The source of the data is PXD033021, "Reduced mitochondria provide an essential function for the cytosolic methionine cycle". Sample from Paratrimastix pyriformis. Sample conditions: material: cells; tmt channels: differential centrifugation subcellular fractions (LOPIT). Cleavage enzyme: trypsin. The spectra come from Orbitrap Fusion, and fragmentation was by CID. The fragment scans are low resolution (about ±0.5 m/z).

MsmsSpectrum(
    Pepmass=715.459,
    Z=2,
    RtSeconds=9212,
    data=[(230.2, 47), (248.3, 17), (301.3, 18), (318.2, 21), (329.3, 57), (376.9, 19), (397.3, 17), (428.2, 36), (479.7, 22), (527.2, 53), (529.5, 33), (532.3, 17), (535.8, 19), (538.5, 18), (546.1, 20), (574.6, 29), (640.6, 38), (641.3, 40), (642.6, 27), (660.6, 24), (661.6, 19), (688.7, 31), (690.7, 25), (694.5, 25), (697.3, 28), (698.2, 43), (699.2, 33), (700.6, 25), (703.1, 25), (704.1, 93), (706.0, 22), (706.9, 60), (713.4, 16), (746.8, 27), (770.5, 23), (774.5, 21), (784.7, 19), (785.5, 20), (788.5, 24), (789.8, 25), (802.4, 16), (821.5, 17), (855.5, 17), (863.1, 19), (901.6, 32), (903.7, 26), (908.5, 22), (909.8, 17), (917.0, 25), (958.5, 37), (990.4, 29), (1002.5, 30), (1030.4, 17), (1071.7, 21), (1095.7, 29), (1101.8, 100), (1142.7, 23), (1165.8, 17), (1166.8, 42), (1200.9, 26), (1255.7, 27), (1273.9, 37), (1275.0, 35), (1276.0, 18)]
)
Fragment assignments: a1 301.3, b1 329.3, b2 428.2, b3 527.2, y5 529.5, b4 641.3, y6 642.6, b5-H2O 770.5, b5 788.5, b6 901.6, y8 903.7, b7 958.5, y9 1002.5, b8 1071.7, y10 1101.8, b9 1142.7, b10 1255.7
Call: [TMT6plex]-VVVNFLGLALR
Confidence: very high
Other candidates: nothing close
Theoretical neutral mass: 1428.9020 Da; Intensity explained: 33%; Bonds covered: 10 of 10; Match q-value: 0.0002; Protein match: Ubiquitin conjugation factor E4 core domain-containing protein (PAPYR_2792, A0ABQ8UP63); Residues: 112-122; Observed mass: 1428.903 Da